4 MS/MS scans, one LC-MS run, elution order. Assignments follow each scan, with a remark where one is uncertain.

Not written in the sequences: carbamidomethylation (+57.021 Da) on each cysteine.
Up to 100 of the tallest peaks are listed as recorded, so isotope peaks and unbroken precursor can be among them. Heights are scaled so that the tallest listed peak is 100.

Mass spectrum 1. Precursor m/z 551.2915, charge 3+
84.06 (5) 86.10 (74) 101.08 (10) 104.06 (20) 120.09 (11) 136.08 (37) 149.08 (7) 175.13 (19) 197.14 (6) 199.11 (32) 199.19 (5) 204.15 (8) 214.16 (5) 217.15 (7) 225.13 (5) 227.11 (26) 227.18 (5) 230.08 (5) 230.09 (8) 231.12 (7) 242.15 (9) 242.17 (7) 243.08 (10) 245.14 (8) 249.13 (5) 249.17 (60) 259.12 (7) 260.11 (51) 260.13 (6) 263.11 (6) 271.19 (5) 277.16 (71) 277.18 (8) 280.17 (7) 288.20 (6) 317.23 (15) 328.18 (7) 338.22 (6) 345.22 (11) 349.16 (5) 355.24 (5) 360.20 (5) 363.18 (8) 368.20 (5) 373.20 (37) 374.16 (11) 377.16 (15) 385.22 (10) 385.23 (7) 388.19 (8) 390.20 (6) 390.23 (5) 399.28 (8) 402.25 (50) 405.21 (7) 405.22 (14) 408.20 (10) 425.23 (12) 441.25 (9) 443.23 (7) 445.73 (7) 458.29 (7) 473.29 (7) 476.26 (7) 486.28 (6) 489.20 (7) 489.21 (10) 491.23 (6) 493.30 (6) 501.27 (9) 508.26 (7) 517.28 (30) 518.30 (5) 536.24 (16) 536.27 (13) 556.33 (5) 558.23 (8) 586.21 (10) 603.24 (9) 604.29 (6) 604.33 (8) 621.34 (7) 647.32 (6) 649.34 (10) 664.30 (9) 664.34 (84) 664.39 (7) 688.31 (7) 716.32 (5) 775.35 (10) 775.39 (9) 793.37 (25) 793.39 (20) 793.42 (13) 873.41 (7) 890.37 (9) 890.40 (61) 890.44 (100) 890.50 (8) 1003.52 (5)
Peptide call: YLMQLIPEFDNIR (0.99)
Peak labels: y7 (890.44) | y5 (664.34) | y3 (402.25) | y4 (517.28) | y6 (793.39) | b4 (536.24) | b5 (649.34) | y3-NH3 (385.22) | b3 (408.20) | internal-PEFDN (603.24) | y6-H2O (775.39) | y6-H2O 2+ (388.19) | internal-PEFD (489.20) | y7-NH3 (873.41) | a5 (621.34) | y7 2+ (445.73) | a4 (508.26) | y2 (288.20) | y5-NH3 (647.32) | internal-QLI (355.24) | internal-PEFDNI (716.32) | y8 (1003.52)

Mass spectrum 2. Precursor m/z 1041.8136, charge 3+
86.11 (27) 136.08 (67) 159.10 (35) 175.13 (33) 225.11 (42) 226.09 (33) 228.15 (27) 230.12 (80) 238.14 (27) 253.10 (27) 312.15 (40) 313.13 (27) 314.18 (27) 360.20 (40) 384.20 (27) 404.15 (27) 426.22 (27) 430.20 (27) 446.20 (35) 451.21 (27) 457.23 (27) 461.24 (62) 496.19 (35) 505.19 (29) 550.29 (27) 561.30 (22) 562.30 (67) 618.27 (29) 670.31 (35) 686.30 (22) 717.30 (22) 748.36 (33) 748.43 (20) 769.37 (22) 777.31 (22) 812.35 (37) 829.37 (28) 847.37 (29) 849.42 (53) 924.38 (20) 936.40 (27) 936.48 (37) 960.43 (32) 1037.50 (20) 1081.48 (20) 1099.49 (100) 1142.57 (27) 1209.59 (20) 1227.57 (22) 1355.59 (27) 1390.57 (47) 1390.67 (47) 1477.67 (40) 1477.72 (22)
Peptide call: TQISSNDTLLSMINQSYKYSTWTTNAR (0.90)
Peak labels: y5 (562.30) | y4 (461.24) | y7 (849.42) | y11 (1390.67) | y3 (360.20) | internal-SMIN (446.20) | y6 (748.36) | b8 (847.37) | b8-H2O (829.37) | y2-H2O (228.15) | b11-H2O (1142.57) | y12 (1477.72) | y10-H2O (1209.59)

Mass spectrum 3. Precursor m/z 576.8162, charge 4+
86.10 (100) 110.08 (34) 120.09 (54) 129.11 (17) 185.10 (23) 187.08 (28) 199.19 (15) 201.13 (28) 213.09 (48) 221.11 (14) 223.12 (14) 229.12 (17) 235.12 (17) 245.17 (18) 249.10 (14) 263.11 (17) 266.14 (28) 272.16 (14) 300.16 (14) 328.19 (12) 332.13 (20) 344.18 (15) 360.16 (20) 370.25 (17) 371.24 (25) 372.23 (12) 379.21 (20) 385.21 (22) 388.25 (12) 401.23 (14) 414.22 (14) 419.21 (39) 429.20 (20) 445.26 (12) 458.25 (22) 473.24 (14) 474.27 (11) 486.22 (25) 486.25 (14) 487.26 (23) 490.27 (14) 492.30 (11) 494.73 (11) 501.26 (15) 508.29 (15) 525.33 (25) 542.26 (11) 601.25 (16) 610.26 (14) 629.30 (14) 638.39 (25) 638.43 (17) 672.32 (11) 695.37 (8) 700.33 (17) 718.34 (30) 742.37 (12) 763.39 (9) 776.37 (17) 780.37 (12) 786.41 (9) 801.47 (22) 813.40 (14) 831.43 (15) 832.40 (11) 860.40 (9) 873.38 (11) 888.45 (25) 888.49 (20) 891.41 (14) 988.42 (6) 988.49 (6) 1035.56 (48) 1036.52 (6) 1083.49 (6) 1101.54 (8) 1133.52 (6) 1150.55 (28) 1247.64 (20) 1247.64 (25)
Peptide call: EGLFGVDILIPDFSYLHQIK (0.90)
Peak labels: y8 (1035.56) | b7 (718.34) | y5 (638.39) | y10 (1247.64) | y6 (801.47) | y7 (888.49) | b7-H2O (700.33) | y4-NH3 (508.29) | b8 (831.43) | a3 (272.16) | b8-H2O (813.40)

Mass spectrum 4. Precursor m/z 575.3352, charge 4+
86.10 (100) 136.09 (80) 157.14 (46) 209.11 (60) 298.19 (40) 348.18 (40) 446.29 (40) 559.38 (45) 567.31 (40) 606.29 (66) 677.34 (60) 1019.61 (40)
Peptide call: AHQSLSAIPLSSSLYAIISVLK (0.30); or AHQSLSAIPISSSLYAIISVLK (0.30)
I/L variants: identical fragment masses.
Peak labels for the first candidate: b2 (209.11) | b7-H2O (677.34) | y5 (559.38) | b7 2+ (348.18) | y4 (446.29)

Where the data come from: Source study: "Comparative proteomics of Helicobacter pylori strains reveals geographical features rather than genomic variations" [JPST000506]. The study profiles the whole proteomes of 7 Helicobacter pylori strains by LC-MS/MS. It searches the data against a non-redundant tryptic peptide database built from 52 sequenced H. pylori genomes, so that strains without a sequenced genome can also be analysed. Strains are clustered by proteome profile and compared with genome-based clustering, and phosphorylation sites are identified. Sample details: organism: Helicobacter pylori. The protein sample was treated with trypsin for digestion.